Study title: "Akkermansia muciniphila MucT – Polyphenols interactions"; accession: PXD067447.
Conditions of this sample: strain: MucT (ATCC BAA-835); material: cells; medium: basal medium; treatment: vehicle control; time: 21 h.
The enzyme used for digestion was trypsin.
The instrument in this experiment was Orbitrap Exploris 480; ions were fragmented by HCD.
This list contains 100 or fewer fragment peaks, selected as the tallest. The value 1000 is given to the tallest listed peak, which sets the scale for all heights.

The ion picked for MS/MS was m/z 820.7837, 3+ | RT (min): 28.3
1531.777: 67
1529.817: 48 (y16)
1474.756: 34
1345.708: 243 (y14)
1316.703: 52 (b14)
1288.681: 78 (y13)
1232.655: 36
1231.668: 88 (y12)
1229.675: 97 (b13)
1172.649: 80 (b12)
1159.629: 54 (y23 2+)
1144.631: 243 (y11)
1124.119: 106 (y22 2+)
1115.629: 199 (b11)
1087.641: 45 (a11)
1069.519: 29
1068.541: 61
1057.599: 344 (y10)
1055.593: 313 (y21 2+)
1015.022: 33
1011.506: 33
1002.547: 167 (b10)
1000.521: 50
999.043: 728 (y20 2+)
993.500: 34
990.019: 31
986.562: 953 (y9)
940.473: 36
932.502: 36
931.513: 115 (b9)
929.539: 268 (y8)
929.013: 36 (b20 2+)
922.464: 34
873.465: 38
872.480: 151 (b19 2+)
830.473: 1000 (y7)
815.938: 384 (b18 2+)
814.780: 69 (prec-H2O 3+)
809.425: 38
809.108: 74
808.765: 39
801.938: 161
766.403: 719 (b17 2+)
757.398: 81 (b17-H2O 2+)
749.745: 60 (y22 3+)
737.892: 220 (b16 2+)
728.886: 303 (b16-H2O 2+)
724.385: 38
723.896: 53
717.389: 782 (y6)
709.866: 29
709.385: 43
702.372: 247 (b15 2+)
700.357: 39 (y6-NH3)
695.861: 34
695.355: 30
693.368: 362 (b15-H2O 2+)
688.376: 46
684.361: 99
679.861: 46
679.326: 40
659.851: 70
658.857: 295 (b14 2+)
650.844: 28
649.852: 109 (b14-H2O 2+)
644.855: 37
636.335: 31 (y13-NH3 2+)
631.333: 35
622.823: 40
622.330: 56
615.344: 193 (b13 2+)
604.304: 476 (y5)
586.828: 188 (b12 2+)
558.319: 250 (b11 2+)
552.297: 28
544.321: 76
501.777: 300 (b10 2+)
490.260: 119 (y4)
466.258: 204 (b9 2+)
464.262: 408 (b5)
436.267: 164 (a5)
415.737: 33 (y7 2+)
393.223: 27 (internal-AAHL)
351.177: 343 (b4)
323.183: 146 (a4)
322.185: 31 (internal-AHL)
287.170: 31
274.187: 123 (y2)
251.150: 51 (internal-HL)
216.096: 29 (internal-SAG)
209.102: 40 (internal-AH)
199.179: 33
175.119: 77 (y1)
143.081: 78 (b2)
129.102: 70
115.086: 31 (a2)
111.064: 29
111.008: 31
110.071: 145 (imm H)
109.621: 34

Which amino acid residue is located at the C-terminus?
Arginine, written R.

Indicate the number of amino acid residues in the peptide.
Residue count: 25.

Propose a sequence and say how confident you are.
1. AAAHLPRVDAIGGSSAGVIINSEVR - 99%